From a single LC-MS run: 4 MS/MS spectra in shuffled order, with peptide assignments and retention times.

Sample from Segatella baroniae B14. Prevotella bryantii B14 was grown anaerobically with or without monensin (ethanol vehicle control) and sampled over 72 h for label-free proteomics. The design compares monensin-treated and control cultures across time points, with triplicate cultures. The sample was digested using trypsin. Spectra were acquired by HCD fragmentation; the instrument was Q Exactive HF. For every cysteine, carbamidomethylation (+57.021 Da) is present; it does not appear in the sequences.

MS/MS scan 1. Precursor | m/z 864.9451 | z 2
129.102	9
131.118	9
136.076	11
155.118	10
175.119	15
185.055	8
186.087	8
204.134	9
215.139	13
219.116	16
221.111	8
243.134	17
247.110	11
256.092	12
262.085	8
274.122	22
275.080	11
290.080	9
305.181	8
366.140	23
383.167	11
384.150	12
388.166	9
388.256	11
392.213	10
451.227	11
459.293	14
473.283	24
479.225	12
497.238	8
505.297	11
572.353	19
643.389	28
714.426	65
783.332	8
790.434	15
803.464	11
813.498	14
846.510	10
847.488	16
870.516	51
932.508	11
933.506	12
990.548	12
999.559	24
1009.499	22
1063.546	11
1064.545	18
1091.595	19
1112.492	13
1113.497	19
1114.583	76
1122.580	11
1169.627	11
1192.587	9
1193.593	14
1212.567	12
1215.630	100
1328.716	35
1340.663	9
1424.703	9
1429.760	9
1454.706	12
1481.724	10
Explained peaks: 175.119 y1; 473.283 y4; 572.353 y5; 643.389 y6; 714.426 y7; 813.498 y8; 870.516 y9; 999.559 y10; 1114.583 y11; 1215.630 y12; 1328.716 y13; 1429.760 y14; 186.087 b2; 383.167 b5-H2O; 384.150 b5-NH3; 497.238 b6-NH3; 215.139 internal-TL
Putative IDs:
1. ANGGTLTS(fo)EGVAAVNALR, very likely, 90%
Elution time: 65.3 minutes

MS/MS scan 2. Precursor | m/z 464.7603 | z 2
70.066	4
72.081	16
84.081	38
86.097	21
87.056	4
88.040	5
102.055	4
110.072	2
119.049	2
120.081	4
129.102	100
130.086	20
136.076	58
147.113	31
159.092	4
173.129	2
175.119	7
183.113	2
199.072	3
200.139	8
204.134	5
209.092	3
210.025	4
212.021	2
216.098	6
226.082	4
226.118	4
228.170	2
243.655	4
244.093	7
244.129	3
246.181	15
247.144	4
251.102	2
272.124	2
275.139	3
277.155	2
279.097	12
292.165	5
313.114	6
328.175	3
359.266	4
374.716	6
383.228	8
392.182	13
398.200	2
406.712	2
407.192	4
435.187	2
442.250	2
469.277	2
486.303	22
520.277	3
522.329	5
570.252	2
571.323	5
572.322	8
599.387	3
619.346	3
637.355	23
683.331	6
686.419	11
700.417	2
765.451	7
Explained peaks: 147.113 y1; 246.181 y2; 359.266 y3; 522.329 y4; 637.355 y5; 765.451 y6; 383.228 y6 2+; 292.165 b2; 407.192 b3; 570.252 b4; 129.102 y1-H2O; 130.086 y1-NH3; 228.170 y2-H2O; 619.346 y5-H2O; 374.716 y6-NH3 2+; 275.139 b2-NH3; 244.129 internal-KD; 251.102 internal-DY-CO; 277.155 internal-YI; 279.097 internal-DY; 392.182 internal-DYI; 520.277 internal-KDYI; 72.081 immonium V; 84.081 immonium K-NH3; 86.097 immonium L/I; 88.040 immonium D; 136.076 immonium Y
Putative IDs:
1. YKDYIVK, near certain, 99%
Elution time: 42.4 minutes

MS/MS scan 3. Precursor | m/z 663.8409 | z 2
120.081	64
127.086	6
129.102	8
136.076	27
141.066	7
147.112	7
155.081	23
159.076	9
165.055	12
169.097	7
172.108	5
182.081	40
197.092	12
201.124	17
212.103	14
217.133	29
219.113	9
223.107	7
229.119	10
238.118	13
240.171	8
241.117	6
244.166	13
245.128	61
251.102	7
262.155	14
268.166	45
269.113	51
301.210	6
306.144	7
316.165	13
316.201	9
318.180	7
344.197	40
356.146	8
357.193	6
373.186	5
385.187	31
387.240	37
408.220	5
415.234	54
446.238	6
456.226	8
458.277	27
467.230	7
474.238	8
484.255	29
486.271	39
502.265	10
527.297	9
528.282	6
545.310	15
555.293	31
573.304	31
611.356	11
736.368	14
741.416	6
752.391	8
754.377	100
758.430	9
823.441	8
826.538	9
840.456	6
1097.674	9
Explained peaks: 182.081 y1; 269.113 y2; 754.377 y7; 159.076 b2; 474.238 b5; 573.304 b6; 840.456 b9; 251.102 y2-H2O; 736.368 y7-H2O; 141.066 b2-H2O; 212.103 b3-H2O; 456.226 b5-H2O; 555.293 b6-H2O; 446.238 a5; 545.310 a6; 268.166 internal-PGL; 306.144 internal-FAS; 316.165 internal-APF; 318.180 internal-GLF; 344.197 internal-PFV; 415.234 internal-APFV; 486.271 internal-PGLFA; 611.356 internal-PFVPGL; 120.081 immonium F; 136.076 immonium Y
Putative IDs:
1. ASAPFVPGLFASY, near certain, 99%
Elution time: 84.4 minutes

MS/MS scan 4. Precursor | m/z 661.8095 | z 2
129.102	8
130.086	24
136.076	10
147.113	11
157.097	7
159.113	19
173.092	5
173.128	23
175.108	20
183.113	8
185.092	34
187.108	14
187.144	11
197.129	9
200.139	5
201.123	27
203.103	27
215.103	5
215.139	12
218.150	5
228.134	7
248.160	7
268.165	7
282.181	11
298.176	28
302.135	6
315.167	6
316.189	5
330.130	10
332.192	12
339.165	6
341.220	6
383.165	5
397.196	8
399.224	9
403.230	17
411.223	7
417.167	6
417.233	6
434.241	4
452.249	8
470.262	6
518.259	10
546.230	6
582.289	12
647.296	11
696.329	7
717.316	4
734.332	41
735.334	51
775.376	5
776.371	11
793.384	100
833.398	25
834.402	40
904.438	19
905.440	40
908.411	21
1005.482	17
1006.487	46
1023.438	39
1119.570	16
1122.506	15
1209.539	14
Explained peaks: 147.113 y1; 248.160 y2; 411.223 y3; 582.289 y5; 696.329 y6; 793.384 y7; 397.196 y7 2+; 908.411 y8; 1023.438 y9; 1122.506 y10; 1209.539 y11; 201.123 b2; 129.102 y1-H2O; 130.086 y1-NH3; 775.376 y7-H2O; 183.113 b2-H2O; 282.181 b3-H2O; 173.128 a2; 302.135 internal-SVD; 330.130 internal-VDD; 383.165 internal-PNGN; 546.230 internal-PNGNY; 136.076 immonium Y
Putative IDs:
1. LSVDDPNGNYTK, very likely, 90%
Elution time: 40.4 minutes